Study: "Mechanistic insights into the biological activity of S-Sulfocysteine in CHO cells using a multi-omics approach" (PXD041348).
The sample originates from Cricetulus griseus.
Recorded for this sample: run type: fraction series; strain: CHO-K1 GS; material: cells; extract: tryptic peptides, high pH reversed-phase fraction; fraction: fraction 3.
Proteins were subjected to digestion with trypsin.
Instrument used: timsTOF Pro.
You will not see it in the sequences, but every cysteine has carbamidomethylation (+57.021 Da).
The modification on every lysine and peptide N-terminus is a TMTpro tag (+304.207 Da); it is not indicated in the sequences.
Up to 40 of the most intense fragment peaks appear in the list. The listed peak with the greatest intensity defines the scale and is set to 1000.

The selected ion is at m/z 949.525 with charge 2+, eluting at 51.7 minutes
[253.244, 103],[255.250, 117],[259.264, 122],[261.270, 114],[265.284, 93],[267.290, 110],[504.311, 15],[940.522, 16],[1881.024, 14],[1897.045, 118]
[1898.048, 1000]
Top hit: AQPTPSSSATQSK - 0.60
Fragment ions: b2 at 504.31, parent-H2O 2+ at 940.52, parent at 1898.05